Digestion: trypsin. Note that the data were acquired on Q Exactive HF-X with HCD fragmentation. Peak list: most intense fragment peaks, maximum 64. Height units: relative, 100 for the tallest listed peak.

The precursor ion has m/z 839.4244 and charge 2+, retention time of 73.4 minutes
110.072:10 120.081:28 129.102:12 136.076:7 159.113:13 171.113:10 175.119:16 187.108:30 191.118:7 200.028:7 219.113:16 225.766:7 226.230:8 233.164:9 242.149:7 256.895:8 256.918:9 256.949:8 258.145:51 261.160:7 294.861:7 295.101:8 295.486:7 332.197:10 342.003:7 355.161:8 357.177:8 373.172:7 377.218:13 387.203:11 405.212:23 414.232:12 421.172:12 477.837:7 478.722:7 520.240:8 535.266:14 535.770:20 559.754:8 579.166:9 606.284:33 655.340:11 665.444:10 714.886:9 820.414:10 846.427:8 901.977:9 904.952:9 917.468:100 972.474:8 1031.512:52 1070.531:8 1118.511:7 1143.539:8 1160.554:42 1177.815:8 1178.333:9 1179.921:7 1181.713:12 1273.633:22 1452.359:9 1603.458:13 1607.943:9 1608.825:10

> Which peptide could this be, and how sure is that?
SVAFLENPTISSQER
Confidence: 99%

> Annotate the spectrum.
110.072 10 n/a
120.081 28 imm(F)
129.102 12 n/a
136.076 7 n/a
159.113 13 a2
171.113 10 internal-VA
175.119 16 y1
187.108 30 b2
191.118 7 internal-AF-CO
200.028 7 n/a
219.113 16 internal-AF
225.766 7 n/a
226.230 8 n/a
233.164 9 internal-FL-CO
242.149 7 n/a
256.895 8 n/a
256.918 9 n/a
256.949 8 n/a
258.145 51 b3
261.160 7 internal-FL
294.861 7 n/a
295.101 8 n/a
295.486 7 n/a
332.197 10 internal-AFL
342.003 7 n/a
355.161 8 n/a
357.177 8 internal-LEN
373.172 7 n/a
377.218 13 a4
387.203 11 b4-H2O
405.212 23 b4
414.232 12 n/a
421.172 12 n/a
477.837 7 n/a
478.722 7 n/a
520.240 8 n/a
535.266 14 n/a
535.770 20 n/a
559.754 8 n/a
579.166 9 n/a
606.284 33 y5
655.340 11 n/a
665.444 10 n/a
714.886 9 n/a
820.414 10 y7
846.427 8 n/a
901.977 9 n/a
904.952 9 n/a
917.468 100 y8
972.474 8 n/a
1031.512 52 y9
1070.531 8 n/a
1118.511 7 n/a
1143.539 8 n/a
1160.554 42 y10
1177.815 8 n/a
1178.333 9 n/a
1179.921 7 n/a
1181.713 12 n/a
1273.633 22 y11
1452.359 9 n/a
1603.458 13 n/a
1607.943 9 n/a
1608.825 10 n/a

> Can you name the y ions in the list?
y1, y5, y7, y8, y9, y10 and y11.

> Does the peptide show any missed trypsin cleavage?
Count: 0.